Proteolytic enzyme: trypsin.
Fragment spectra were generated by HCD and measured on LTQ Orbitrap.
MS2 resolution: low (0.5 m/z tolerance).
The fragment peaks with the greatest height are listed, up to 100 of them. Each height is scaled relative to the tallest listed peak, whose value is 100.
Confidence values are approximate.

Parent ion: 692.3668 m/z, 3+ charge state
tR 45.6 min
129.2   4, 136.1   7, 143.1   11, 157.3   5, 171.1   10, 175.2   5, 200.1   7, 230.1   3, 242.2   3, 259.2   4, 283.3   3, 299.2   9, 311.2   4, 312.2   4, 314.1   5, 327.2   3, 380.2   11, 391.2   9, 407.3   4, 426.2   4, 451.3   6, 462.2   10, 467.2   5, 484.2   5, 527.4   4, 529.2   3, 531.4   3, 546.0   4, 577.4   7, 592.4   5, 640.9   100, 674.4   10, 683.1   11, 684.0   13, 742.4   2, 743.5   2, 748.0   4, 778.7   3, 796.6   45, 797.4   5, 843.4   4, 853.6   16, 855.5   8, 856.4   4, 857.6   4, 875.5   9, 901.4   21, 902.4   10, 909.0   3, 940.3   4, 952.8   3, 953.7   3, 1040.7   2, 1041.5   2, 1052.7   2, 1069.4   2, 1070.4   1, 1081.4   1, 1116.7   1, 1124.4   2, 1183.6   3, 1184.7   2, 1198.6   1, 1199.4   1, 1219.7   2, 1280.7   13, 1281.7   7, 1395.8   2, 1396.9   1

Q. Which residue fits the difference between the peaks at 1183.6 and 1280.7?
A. The two peaks differ by 97.1; this matches proline (P), residue mass 97.1.

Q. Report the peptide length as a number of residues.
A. 20 residues long.

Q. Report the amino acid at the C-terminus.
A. Arginine, i.e. R.

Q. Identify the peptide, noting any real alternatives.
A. AVAQNPVDPPGKPEVTNVSR - 0.99

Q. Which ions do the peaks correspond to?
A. {"a2+": 143.1, "b2+": 171.1, "y1+": 175.2, "b3+": 242.2, "y8++": 451.3, "b5-NH3+": 467.2, "b5+": 484.2, "y11++": 592.4, "y12++": 640.9, "y14++": 748.0, "y15++": 796.6, "y16++": 853.6, "b9-NH3+": 875.5, "y8+": 901.4, "y8+ isotope": 902.4, "y11+": 1183.6, "y11+ isotope": 1184.7, "y12+": 1280.7, "y12+ isotope": 1281.7, "y13+": 1395.8, "y13+ isotope": 1396.9}

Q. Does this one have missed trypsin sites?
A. No missed sites.